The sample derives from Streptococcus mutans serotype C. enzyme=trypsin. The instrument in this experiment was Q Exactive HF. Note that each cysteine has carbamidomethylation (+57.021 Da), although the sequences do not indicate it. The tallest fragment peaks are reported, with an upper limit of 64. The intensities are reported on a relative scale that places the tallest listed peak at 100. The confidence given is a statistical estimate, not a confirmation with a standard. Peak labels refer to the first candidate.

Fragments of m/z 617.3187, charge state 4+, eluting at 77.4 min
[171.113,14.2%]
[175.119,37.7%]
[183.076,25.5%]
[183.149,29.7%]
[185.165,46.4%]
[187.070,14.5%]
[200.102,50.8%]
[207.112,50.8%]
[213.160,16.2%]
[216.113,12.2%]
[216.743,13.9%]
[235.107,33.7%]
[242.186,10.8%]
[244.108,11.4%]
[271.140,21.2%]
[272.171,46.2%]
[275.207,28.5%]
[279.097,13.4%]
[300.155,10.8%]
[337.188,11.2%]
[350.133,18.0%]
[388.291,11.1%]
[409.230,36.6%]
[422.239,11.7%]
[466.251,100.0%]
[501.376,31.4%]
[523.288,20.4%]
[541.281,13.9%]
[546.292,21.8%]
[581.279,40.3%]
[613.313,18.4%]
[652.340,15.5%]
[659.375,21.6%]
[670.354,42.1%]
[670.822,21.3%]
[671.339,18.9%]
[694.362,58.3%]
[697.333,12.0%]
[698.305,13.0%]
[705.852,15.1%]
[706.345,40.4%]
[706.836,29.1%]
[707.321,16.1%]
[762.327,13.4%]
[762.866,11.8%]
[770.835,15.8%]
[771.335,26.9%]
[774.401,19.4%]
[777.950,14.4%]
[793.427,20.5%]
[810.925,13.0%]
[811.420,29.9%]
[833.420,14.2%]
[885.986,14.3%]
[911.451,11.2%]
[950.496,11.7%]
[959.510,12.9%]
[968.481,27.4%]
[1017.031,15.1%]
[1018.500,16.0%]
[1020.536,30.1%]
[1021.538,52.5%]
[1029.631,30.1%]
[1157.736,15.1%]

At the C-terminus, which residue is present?
K, that is, lysine.

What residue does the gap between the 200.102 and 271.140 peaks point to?
Peak-to-peak difference 71.038; matches alanine (A), residue mass 71.037.

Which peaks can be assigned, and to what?
b2-NH3 (183.076), b2 (200.102), b3 (271.140), y2 (275.207), y3 (388.291), y4 (501.376), y13++ (777.950), y15++ (885.986), y16++ (959.510), y17++ (1017.031), y9 (1029.631), y10 (1157.736)

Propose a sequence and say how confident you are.
AQAYDFSEAYYKTENAILIKK
Match probability: 0.99

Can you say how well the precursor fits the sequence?
The calculated value is m/z 617.3192, and the resulting error is -0.9 ppm.

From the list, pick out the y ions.
y2, y3, y4, y9, y10, y13, y15, y16 and y17.

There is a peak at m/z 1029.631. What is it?
The peak at m/z 1029.631 is y9: the last 9 residues (TENAILIKK), charge 1+.

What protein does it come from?
Amino acid transporter, amino acid-binding protein (SMU_817, Q8DUS9), residues 115 to 135.